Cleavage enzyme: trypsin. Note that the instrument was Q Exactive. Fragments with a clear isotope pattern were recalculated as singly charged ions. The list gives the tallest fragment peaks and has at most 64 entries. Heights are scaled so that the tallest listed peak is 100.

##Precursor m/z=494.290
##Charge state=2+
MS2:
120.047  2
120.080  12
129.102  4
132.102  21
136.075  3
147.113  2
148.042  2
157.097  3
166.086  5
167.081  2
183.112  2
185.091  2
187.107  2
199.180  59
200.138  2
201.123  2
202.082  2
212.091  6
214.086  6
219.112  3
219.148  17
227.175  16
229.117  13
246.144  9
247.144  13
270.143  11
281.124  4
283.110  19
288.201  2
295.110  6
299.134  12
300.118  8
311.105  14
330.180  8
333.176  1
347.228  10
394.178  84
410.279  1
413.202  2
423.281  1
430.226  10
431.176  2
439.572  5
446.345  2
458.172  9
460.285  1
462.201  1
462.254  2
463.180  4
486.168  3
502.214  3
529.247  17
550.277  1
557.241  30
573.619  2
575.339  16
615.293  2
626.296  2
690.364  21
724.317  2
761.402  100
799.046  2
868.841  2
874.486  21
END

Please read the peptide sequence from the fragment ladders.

The precursor at m/z 494.290 with charge 2+ has a neutral mass of 986.565 Da.

y ladder as read from the C-terminus, with water plus a proton (19.018) as the base:
y1 147.113: +128.095 = K
y3 347.228: +200.115 = a gap that could be L/I + S, or T + V
y4 462.254: +115.026 = D
y5 575.339: +113.085 = L/I
y6 690.364: +115.025 = D
y7 761.402: +71.038 = A
y8 874.486: +113.084 = L/I
From the final y ion to the whole peptide (MH+): 113.09 = L/I

Together the steps give LLADLD{200.115}K, with each open stretch written as its mass. Read L as L or I.

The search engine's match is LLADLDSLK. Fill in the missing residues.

- SL: calculated 200.116, observed 200.115
Total: 986.565 Da calculated, 986.565 Da from the precursor.

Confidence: 99%
Peak identities: y_1-H2O+ (129.10) | y_1+ (147.11) | a_2+ (199.18) | b_2+ (227.18) | y_3+ (347.23) | int. DLDS (431.18) | y_4+ (462.25) | y_5+ (575.34) | y_6+ (690.36) | y_7+ (761.40) | y_8+ (874.49)